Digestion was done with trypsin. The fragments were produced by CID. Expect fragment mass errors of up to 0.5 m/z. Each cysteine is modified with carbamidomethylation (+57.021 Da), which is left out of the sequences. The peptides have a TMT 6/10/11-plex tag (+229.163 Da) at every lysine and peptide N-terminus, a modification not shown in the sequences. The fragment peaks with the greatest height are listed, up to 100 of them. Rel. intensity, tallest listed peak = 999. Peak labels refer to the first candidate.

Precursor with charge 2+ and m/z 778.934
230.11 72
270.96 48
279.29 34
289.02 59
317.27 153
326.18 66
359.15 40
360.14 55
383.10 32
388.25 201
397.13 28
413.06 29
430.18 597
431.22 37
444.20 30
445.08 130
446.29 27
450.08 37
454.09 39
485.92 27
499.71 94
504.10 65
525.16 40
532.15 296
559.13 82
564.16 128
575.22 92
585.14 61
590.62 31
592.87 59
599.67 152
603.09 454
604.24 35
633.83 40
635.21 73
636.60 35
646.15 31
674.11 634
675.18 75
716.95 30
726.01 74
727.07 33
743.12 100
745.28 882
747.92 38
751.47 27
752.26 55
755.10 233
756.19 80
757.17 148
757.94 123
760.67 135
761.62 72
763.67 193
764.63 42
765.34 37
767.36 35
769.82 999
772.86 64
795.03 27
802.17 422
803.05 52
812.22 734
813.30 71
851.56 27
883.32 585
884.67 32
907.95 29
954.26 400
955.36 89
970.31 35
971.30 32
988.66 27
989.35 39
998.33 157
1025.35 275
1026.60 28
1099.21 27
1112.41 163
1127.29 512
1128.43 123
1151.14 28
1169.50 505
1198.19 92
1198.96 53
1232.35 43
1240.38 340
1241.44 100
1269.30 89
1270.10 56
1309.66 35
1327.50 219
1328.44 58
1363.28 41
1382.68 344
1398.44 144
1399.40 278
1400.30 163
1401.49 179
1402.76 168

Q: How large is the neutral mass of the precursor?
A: The expression (m/z − 1.00728) × 2 evaluates to 1555.853 Da.

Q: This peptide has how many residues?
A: 15 residues.

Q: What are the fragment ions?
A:
| m/z | ion |
|---|---|
| 359.15 | y3 +AIR |
| 430.18 | y4 +A |
| 559.13 | y5 +E |
| 755.10 | y7 +PV |
| 812.22 | y8 +G |
| 883.32 | y9 +A |
| 954.26 | y10 +A |
| 1025.35 | y11 +A |
| 1112.41 | y12 +S |
| 1169.50 | y13 +G |
| 1240.38 | y14 +A |
| 388.25 | b2 +SA |
| 445.08 | b3 +G |
| 532.15 | b4 +S |
| 603.09 | b5 +A |
| 674.11 | b6 +A |
| 745.28 | b7 +A |
| 802.17 | b8 +G |
| 998.33 | b10 +PV |
| 1127.29 | b11 +E |
| 1198.19 | b12 +A |
| 1269.30 | b13 +A |
| 1382.68 | b14 +I |
| 270.96 | y2-NH3 |
| 413.06 | y4-NH3 |
| 289.02 | a1 |
| 360.14 | a2 |
| 575.22 | a5 |
| 646.15 | a6 |
| 970.31 | a10 |
| 769.82 | precursor-H2O++ |
| 431.22 | y4 isotope |
| 604.24 | b5 isotope |
| 675.18 | b6 isotope |
| 756.19 | y7 isotope |
| 803.05 | b8 isotope |
| 813.30 | y8 isotope |
| 955.36 | y10 isotope |
| 1128.43 | b11 isotope |
| 1241.44 | y14 isotope |
| 1270.10 | b13 isotope |

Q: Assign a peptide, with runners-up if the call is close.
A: SAGSAAAGPVEAAIR
Confidence: very high, 99%
Close rivals: none in contention

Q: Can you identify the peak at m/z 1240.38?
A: Ion y14 is the peak at m/z 1240.38: the last 14 residues (AGSAAAGPVEAAIR), charge 1+.

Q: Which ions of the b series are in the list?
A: b2, b3, b4, b5, b6, b7, b8, b10, b11, b12, b13 and b14.